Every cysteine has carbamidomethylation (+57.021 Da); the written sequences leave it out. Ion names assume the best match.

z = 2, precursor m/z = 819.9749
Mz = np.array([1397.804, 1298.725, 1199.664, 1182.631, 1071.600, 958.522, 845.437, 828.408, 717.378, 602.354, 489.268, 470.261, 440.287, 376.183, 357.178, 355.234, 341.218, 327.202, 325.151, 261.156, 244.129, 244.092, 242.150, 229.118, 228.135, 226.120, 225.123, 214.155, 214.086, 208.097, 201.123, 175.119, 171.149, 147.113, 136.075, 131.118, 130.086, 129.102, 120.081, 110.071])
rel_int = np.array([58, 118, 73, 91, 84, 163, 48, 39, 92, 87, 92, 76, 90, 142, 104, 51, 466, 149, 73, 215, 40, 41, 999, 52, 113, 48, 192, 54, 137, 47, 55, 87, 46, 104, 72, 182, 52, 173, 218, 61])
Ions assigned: y1-H2O = 129.102, y1-NH3 = 130.086, y1 = 147.113, int(DL-CO) = 201.123, a2 = 214.155, b2-NH3 = 225.123, int(QV) = 228.135, int(DL) = 229.118, b2 = 242.150, int(QD) = 244.092, y2-NH3 = 244.129, y2 = 261.156, int(QVV) = 327.202, b3 = 341.218, int(QIL) = 355.234, int(LQD) = 357.178, y3 = 376.183, b4 = 440.287, int(ILQD) = 470.261, y4 = 489.268, y5 = 602.354, y6 = 717.378, y7-NH3 = 828.408, y7 = 845.437, y8 = 958.522, y9 = 1071.600, y10-NH3 = 1182.631, y10 = 1199.664, y11 = 1298.725, y12 = 1397.804
Proposed sequence: LQVVQILQDLIDNK - 99%
PTMs: none; Chemical formula: C73H127N19O23; Calculated monoisotopic mass: 1637.9352 Da; Matched intensity: 81%; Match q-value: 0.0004

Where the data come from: The study's record names Spodoptera frugiperda and Trichoplusia ni. Conditions of this sample: strain: Sf21; material: cells; extract: tryptic peptides, high pH reversed-phase prefractionated; method: MaxQuant Andromeda peak list, HCD FTMS. Protease used: trypsin. Fragment peaks have been charge-reduced to 1+ wherever their charge could be determined.